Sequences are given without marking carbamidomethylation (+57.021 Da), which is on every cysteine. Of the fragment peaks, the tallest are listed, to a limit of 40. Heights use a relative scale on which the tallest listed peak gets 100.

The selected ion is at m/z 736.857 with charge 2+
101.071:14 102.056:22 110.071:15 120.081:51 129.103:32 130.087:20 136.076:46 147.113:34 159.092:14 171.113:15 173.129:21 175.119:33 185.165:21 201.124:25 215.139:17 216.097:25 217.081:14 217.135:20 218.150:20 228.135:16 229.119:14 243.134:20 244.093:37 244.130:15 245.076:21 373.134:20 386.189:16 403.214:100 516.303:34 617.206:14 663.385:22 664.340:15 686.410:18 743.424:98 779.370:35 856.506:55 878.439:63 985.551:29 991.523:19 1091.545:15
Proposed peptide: N[+0.9840]EDQEIGGIIPMR
ID confidence: strong, 90%
Not ruled out: NEDQ[+0.9840]EIGGIIPMR [very weak, 5%]
Too few site-determining ions to place the modification firmly.
Formula: C61H101N17O23S
Calculated mass: 1471.6977 Da
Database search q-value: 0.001
Measured neutral mass: 1471.699 Da
Marked peaks (best match):
101.071 14 immonium Q
102.056 22 immonium E
110.071 15 n/a
120.081 51 n/a
129.103 32 n/a
130.087 20 n/a
136.076 46 n/a
147.113 34 n/a
159.092 14 n/a
171.113 15 n/a
173.129 21 n/a
175.119 33 y1
185.165 21 n/a
201.124 25 n/a
215.139 17 n/a
216.097 25 n/a
217.081 14 a2
217.135 20 n/a
218.150 20 n/a
228.135 16 internal IGG
229.119 14 n/a
243.134 20 n/a
244.093 37 n/a
244.130 15 n/a
245.076 21 b2
373.134 20 internal EDQ
386.189 16 y3-NH3
403.214 100 y3
516.303 34 y4
617.206 14 b5
663.385 22 n/a
664.340 15 n/a
686.410 18 y6
743.424 98 y7
779.370 35 n/a
856.506 55 y8
878.439 63 n/a
985.551 29 y9
991.523 19 n/a
1091.545 15 n/a

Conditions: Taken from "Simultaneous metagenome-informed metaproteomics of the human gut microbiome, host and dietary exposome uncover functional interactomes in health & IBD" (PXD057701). The study covers Homo sapiens and Mus musculus. Proteolytic enzyme: trypsin. Fragmented using HCD.